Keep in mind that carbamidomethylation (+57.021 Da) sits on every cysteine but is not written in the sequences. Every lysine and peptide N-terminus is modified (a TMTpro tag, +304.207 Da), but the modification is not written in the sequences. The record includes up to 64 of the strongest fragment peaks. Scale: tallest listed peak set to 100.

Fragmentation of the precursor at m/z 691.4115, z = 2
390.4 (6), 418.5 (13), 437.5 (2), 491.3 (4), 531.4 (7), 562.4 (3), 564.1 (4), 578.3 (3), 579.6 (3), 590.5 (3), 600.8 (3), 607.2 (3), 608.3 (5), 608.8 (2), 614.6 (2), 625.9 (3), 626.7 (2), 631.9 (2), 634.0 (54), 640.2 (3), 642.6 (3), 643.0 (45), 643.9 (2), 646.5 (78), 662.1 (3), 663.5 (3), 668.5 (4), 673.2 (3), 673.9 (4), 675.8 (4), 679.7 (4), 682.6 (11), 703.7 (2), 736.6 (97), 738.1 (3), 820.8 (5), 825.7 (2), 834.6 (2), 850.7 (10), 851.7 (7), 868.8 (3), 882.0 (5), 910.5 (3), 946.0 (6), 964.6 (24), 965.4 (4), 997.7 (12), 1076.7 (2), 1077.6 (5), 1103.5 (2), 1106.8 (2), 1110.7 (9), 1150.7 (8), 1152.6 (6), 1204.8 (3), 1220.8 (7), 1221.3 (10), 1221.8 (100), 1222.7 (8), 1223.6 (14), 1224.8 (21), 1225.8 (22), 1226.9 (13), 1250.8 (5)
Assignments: 736.6: y6, 964.6: y8 +LD, 418.5: b1 +L, 531.4: b2 +L, 646.5: b3 +D, 703.7: b4 +G, 850.7: b5 +F, 997.7: b6 +F, 1110.7: b7 +I, 634.0: b8++ +R, 834.6: y7-NH3, 390.4: a1, 682.6: prec-H2O++
Leading candidate: LLDGFFIRP (confident, 99%)
Modifications: only the fixed ones
Explained intensity: 46%
Cleavages seen: 8 of 8
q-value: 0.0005
Order taken from the database: none

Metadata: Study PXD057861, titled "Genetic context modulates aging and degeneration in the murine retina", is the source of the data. The sample originates from Mus musculus. Proteolytic enzyme: trypsin. Instrument: Orbitrap Eclipse, CID. Expect fragment mass errors of up to 0.5 m/z.